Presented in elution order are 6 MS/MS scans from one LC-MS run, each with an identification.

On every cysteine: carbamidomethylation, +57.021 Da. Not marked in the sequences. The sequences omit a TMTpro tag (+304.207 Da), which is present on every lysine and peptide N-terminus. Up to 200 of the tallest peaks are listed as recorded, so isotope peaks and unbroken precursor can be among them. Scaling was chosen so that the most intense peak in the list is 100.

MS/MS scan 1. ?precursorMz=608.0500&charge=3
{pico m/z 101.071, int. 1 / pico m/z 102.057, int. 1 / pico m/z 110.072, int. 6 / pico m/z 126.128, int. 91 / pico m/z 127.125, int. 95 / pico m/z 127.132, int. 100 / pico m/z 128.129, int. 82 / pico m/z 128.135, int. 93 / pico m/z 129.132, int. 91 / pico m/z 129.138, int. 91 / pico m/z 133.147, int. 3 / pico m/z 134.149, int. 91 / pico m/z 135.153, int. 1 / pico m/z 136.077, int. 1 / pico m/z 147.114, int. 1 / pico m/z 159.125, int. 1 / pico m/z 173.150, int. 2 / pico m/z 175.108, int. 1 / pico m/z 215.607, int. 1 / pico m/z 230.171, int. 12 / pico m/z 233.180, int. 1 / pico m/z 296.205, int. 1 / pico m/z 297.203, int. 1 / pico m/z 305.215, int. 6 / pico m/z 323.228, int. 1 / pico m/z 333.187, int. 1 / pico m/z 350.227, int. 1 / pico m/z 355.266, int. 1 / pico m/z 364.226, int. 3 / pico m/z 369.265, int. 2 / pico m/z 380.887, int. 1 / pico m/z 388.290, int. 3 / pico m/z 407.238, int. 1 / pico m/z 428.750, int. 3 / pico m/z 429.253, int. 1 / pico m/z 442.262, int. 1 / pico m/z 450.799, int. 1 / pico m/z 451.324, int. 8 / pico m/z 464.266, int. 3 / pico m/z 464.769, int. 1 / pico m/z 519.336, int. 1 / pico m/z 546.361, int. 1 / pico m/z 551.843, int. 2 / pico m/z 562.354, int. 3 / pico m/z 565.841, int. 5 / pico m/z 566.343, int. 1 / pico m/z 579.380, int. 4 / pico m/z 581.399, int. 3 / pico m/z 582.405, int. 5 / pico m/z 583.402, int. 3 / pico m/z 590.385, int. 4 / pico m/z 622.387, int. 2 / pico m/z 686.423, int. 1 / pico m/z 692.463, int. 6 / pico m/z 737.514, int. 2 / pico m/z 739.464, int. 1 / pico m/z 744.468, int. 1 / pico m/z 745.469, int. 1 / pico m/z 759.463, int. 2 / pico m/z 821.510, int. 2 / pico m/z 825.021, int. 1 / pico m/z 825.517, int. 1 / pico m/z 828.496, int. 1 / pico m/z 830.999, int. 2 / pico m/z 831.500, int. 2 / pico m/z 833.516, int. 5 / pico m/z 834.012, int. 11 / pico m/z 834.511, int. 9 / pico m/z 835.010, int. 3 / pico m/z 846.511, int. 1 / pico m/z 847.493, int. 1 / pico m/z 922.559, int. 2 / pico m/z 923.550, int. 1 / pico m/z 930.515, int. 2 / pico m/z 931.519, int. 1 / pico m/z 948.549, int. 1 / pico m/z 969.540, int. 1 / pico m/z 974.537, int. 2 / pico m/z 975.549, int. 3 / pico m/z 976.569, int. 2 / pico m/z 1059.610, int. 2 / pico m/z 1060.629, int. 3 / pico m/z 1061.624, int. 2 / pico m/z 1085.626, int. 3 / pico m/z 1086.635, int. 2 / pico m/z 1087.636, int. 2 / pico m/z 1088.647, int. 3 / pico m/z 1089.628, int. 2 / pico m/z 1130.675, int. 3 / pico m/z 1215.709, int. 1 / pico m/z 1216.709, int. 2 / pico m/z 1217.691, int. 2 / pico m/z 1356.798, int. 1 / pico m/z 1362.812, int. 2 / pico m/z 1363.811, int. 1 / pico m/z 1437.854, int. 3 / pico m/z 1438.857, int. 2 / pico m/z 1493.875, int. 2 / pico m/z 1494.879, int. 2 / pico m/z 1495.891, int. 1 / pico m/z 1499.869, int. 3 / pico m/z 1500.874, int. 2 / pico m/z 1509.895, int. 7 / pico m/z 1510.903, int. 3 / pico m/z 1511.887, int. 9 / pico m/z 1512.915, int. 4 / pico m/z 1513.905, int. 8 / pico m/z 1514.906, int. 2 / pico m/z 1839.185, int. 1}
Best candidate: KYTELQK, very high
Chemical formula: C65[13C]21H143N13[15N]6O22
Peak identities: 101.071 (immonium Q), 102.057 (immonium E), 126.128 (tag reporter), 127.125 (tag reporter), 127.132 (tag reporter), 128.129 (tag reporter), 128.135 (tag reporter), 129.132 (tag reporter), 129.138 (tag reporter), 133.147 (tag reporter), 134.149 (tag reporter), 135.153 (tag reporter), 136.077 (immonium Y), 305.215 (intact tag), 369.265 (b1^2+), 450.799 (b2^2+), 451.324 (y1), 562.354 (y2-NH3), 565.841 (b4^2+), 566.343 (b4^2+ M+1), 579.380 (y2), 622.387 (b5^2+), 686.423 (b6^2+), 692.463 (y3), 737.514 (b1), 821.510 (y4), 922.559 (y5), 1085.626 (y6), 1086.635 (y6 M+1), 1130.675 (b4)

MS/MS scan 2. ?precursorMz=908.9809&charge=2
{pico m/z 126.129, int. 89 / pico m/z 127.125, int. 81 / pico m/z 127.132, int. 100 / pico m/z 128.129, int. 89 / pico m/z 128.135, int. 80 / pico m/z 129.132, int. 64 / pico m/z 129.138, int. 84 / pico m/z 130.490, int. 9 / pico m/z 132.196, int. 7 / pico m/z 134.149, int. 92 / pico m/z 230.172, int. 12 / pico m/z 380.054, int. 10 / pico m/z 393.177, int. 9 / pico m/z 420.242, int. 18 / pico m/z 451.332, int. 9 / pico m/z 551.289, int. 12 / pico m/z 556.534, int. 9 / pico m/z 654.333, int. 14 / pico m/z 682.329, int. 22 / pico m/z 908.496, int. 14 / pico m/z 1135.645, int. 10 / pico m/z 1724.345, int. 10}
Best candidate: DMMPQTTEQK, high
Chemical formula: C64[13C]14H131N15[15N]4O25S2
Peak identities: 126.129 (tag reporter), 127.125 (tag reporter), 127.132 (tag reporter), 128.129 (tag reporter), 128.135 (tag reporter), 129.132 (tag reporter), 129.138 (tag reporter), 134.149 (tag reporter), 420.242 (b1), 551.289 (b2), 654.333 (a3), 682.329 (b3), 1135.645 (y7)

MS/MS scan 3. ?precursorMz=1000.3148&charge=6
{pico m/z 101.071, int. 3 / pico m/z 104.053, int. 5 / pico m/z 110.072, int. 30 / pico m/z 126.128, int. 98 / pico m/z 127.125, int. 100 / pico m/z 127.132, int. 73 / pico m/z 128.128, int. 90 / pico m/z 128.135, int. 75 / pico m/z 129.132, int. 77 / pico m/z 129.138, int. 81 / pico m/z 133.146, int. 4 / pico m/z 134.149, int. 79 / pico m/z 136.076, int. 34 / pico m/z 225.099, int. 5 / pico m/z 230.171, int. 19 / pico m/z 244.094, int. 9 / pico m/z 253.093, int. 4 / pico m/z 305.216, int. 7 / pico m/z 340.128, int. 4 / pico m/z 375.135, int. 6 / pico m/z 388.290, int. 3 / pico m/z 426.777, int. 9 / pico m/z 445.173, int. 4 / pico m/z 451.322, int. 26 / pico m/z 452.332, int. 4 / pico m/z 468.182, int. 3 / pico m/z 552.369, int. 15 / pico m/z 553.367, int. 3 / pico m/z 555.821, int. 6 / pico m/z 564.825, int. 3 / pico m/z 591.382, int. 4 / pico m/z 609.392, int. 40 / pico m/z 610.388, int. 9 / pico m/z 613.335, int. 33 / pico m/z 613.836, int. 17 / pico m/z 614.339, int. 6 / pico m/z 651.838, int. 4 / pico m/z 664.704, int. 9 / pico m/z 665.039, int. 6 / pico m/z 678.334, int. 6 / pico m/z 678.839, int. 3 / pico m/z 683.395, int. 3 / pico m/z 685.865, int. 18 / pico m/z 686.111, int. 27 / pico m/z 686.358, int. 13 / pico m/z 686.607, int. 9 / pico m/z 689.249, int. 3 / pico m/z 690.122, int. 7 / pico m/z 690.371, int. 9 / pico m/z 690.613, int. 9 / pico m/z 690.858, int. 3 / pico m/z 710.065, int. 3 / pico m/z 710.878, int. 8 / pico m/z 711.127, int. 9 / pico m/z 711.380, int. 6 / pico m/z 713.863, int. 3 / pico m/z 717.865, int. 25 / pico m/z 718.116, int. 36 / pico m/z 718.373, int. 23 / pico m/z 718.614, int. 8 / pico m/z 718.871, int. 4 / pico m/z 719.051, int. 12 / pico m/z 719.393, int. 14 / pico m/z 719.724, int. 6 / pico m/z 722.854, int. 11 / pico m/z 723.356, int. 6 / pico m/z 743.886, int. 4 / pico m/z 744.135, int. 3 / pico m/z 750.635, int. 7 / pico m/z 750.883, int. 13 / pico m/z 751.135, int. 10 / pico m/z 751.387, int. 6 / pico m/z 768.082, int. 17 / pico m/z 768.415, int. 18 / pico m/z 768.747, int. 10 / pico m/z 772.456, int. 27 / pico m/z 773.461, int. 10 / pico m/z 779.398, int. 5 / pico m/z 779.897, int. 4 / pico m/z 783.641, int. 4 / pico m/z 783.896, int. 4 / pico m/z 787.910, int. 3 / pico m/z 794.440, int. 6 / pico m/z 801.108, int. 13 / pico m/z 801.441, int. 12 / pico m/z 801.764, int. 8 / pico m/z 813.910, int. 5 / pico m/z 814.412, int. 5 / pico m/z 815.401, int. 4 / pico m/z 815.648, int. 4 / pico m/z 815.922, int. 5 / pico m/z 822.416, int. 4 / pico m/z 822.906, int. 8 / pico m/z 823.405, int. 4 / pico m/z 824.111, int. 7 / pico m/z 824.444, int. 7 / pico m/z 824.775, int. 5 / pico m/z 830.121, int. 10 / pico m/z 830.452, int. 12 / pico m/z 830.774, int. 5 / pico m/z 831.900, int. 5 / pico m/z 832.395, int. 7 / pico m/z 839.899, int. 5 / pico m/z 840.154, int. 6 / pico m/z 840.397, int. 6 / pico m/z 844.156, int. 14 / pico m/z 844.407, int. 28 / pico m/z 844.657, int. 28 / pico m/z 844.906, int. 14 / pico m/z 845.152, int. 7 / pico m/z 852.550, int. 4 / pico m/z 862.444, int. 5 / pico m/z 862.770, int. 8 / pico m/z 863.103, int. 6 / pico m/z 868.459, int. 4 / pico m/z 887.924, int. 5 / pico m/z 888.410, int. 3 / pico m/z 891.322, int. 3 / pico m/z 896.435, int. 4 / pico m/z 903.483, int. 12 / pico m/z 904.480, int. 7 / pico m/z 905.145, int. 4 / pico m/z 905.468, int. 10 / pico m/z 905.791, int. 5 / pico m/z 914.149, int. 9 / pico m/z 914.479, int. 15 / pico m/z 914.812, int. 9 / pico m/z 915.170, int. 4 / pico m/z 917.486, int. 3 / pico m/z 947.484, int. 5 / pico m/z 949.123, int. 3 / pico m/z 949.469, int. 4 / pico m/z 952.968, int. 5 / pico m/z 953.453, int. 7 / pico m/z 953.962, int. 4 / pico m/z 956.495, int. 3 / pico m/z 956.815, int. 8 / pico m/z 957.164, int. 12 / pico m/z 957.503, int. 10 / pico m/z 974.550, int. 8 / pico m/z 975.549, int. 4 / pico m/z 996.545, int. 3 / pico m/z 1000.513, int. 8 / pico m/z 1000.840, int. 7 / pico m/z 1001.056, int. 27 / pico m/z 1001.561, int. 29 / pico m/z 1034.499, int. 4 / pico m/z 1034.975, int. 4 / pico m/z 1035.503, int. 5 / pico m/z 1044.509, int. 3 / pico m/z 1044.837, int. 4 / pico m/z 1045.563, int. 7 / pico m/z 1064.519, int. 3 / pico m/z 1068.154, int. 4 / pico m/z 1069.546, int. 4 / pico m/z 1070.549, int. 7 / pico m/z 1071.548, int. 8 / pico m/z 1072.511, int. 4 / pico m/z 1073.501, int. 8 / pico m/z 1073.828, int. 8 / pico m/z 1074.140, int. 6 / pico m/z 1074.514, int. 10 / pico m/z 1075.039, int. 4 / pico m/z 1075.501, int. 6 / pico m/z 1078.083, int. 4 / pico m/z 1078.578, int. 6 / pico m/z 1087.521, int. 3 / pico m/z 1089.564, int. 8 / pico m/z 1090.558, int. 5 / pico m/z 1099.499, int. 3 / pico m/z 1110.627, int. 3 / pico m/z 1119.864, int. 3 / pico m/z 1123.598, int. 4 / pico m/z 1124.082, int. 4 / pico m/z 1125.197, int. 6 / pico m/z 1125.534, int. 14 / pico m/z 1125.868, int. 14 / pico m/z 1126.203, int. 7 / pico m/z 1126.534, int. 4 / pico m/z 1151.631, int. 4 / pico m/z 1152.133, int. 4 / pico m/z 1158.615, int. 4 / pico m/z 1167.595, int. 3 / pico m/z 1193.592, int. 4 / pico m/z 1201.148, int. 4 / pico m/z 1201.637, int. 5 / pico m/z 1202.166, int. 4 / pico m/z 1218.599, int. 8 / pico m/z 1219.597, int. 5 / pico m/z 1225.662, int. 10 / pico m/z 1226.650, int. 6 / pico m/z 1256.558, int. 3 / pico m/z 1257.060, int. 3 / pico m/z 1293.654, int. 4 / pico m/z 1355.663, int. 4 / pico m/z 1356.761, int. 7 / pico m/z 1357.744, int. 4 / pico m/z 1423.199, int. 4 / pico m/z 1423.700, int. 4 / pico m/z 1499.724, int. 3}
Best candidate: KDEENGKNYYFVSHDQMMQDISNNEYLEYGSHEDAMYGTK, high
Chemical formula: C237[13C]28H395N57[15N]8O86S3
Peak identities: 101.071 (immonium Q), 104.053 (immonium M), 110.072 (immonium H), 126.128 (tag reporter), 127.125 (tag reporter), 127.132 (tag reporter), 128.128 (tag reporter), 128.135 (tag reporter), 129.132 (tag reporter), 129.138 (tag reporter), 133.146 (tag reporter), 134.149 (tag reporter), 136.076 (immonium Y), 305.216 (intact tag), 340.128 (internal-SHD), 375.135 (internal-DQM), 426.777 (b2^2+), 445.173 (internal-SNNE), 451.322 (y1), 468.182 (internal-SHDQ), 552.369 (y2), 555.821 (b4^2+), 591.382 (y3-H2O), 609.392 (y3), 678.334 (y9^2+), 678.839 (y9^2+ M+1), 772.456 (y4), 773.461 (y4 M+1), 831.900 (y12^2+), 832.395 (y12^2+ M+1), 852.550 (b2), 952.968 (y14^2+), 956.495 (b16^3+), 1034.499 (y15^2+), 1071.548 (y7-H2O), 1089.564 (y7), 1090.558 (y7 M+1), 1110.627 (b4), 1218.599 (y8), 1219.597 (y8 M+1), 1256.558 (y19^2+), 1257.060 (y19^2+ M+1), 1355.663 (y9), 1499.724 (y11)

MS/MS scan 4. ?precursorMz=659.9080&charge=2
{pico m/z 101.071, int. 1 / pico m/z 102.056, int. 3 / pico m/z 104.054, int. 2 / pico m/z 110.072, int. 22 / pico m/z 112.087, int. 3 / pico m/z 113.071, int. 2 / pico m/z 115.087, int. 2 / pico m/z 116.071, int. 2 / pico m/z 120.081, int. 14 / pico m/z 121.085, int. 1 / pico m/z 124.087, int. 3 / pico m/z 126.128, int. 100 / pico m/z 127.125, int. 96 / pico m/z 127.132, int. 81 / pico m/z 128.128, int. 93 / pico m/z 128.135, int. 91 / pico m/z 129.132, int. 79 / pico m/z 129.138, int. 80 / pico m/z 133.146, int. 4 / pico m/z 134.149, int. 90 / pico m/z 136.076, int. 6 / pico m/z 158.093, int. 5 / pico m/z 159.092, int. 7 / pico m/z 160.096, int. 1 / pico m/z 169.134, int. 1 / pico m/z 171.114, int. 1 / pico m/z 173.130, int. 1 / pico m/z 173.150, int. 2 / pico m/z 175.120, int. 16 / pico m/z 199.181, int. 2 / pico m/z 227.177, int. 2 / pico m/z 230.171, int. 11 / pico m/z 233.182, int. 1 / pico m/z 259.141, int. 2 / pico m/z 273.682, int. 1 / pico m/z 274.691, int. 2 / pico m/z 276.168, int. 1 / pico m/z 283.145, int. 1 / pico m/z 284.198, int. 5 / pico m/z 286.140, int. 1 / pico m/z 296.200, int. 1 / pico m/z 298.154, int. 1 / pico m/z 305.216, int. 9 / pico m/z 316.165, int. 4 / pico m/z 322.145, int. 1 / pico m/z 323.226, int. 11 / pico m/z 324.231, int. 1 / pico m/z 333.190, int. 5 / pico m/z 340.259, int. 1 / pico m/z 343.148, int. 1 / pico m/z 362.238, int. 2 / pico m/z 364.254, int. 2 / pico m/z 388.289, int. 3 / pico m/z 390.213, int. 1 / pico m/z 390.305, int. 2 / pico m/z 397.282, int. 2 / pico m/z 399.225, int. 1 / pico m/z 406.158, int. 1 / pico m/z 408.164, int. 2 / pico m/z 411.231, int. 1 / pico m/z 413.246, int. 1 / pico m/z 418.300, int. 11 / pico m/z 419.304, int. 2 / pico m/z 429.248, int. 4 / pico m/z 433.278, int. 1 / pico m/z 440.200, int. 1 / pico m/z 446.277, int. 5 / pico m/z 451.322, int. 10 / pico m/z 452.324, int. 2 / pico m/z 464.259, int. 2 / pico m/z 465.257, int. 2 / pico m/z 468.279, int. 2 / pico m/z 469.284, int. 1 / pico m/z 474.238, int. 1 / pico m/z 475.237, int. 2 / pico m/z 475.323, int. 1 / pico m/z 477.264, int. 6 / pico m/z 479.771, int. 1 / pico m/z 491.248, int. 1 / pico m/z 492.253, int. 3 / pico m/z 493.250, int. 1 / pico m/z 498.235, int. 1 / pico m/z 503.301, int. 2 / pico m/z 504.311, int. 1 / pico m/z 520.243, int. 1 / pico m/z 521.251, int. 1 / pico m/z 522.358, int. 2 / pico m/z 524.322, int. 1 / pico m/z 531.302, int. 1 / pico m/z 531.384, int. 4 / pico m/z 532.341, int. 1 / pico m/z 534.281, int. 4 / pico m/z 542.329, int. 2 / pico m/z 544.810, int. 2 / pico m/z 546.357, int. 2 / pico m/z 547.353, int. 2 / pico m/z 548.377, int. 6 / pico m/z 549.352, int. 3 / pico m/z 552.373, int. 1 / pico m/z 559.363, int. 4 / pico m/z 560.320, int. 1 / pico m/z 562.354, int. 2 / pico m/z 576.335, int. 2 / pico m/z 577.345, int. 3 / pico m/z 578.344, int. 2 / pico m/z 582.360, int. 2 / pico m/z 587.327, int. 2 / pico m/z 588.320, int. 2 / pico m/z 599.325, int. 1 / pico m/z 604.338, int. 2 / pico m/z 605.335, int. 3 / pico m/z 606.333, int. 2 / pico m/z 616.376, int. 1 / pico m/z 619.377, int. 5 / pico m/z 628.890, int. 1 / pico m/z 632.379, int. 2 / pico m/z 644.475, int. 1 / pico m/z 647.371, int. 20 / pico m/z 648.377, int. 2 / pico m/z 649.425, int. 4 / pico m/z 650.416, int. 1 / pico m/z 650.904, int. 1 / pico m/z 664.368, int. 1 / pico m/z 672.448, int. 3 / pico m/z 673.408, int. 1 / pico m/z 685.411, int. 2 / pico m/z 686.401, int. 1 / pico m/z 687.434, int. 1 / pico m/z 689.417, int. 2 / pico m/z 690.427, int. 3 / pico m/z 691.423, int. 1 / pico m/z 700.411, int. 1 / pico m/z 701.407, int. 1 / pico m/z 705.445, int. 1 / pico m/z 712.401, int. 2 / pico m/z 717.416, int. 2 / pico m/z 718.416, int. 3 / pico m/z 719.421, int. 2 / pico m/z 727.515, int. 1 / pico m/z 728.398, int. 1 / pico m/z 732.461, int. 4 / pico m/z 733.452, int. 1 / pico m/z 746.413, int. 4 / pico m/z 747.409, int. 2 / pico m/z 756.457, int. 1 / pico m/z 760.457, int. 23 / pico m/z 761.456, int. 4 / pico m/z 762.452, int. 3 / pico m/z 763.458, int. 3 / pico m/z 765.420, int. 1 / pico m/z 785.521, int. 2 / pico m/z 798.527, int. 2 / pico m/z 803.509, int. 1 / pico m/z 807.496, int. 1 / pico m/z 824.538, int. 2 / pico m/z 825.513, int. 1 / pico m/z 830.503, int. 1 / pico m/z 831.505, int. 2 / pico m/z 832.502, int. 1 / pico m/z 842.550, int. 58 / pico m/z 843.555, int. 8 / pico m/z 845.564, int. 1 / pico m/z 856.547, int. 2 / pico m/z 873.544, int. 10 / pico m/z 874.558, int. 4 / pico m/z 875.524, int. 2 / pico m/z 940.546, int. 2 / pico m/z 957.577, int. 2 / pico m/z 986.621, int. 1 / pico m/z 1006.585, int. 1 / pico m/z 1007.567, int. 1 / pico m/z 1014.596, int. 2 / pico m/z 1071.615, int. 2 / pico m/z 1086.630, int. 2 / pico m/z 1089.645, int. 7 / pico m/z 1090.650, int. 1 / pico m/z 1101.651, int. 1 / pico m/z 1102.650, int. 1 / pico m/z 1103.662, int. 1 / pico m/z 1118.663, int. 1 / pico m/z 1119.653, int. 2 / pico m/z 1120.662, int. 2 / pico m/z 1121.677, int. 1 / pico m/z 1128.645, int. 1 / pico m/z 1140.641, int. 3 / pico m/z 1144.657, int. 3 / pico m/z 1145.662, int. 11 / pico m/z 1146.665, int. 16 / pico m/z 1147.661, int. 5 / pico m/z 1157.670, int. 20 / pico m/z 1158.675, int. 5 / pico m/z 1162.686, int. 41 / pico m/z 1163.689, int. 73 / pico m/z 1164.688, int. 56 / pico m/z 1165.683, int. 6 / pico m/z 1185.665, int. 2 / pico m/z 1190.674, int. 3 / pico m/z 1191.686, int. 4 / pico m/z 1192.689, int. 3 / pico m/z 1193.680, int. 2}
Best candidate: GDGLLLLGTR, very high
Chemical formula: C52[13C]7H104N14[15N]2O17
Peak identities: 112.087 (immonium R-NH3), 126.128 (tag reporter), 127.125 (tag reporter), 127.132 (tag reporter), 128.128 (tag reporter), 128.135 (tag reporter), 129.132 (tag reporter), 129.138 (tag reporter), 133.146 (tag reporter), 134.149 (tag reporter), 158.093 (y1-NH3), 175.120 (y1), 259.141 (y2-NH3), 276.168 (y2), 284.198 (internal-GLL), 286.140 (internal-DGL), 305.216 (intact tag), 316.165 (y3-NH3), 333.190 (y3), 340.259 (internal-LLL), 362.238 (b1), 397.282 (internal-GLLL), 399.225 (internal-DGLL), 429.248 (y4-NH3), 446.277 (y4), 477.264 (b2), 534.281 (b3), 542.329 (y5-NH3), 559.363 (y5), 619.377 (a4), 647.371 (b4), 648.377 (b4 M+1), 650.904 (p-H2O^2+), 672.448 (y6), 732.461 (a5), 760.457 (b5), 761.456 (b5 M+1), 785.521 (y7), 824.538 (y8-H2O), 842.550 (y8), 843.555 (y8 M+1), 873.544 (b6), 940.546 (y9-NH3), 957.577 (y9), 986.621 (b7)

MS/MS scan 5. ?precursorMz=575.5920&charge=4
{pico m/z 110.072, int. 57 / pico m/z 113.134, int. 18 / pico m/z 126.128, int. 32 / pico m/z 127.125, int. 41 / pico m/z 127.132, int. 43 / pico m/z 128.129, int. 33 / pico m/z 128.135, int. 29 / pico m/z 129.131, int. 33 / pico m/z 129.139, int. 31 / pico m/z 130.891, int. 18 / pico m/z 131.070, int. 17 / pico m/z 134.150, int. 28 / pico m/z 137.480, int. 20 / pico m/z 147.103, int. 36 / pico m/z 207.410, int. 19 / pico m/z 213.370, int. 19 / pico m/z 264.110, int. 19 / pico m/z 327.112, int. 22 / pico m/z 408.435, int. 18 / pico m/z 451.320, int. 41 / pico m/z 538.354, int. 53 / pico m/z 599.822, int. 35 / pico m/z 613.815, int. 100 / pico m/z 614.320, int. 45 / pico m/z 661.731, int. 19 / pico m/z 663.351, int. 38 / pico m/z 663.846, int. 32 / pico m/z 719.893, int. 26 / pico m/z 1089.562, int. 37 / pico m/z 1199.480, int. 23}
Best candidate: LGPAAEMDHVIPLLSK, high
Chemical formula: C92[13C]14H177N21[15N]4O28S
Peak identities: 110.072 (immonium H), 126.128 (tag reporter), 127.125 (tag reporter), 127.132 (tag reporter), 128.129 (tag reporter), 128.135 (tag reporter), 129.131 (tag reporter), 129.139 (tag reporter), 134.150 (tag reporter), 451.320 (y1), 538.354 (y2), 613.815 (b9^2+), 614.320 (b9^2+ M+1), 663.351 (b10^2+), 719.893 (b11^2+), 1089.562 (b8)

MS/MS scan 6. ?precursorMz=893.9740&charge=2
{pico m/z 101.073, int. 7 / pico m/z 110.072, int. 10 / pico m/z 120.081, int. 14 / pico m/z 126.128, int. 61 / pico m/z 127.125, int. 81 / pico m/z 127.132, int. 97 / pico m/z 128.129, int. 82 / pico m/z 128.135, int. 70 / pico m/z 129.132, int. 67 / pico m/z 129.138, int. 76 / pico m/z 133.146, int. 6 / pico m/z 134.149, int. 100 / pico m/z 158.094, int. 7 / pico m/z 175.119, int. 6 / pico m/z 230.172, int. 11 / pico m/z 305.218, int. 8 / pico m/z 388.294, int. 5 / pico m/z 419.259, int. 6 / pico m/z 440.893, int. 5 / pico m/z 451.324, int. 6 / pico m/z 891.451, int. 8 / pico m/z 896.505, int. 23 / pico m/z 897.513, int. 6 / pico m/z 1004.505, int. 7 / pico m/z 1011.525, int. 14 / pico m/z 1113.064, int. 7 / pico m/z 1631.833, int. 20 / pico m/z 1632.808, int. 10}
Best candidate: NLEDDIVFNTFR, high
Chemical formula: C74[13C]7H124N18[15N]2O25
Peak identities: 120.081 (immonium F), 126.128 (tag reporter), 127.125 (tag reporter), 127.132 (tag reporter), 128.129 (tag reporter), 128.135 (tag reporter), 129.132 (tag reporter), 129.138 (tag reporter), 133.146 (tag reporter), 134.149 (tag reporter), 158.094 (y1-NH3), 175.119 (y1), 305.218 (intact tag), 419.259 (b1), 891.451 (b5), 896.505 (y7), 897.513 (y7 M+1), 1004.505 (b6), 1011.525 (y8)

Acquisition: Organism(s): Mus musculus. Conditions of this sample: material: medial prefrontal cortex. Digestion protease: trypsin. The experiment used Orbitrap Fusion Lumos as its mass spectrometer.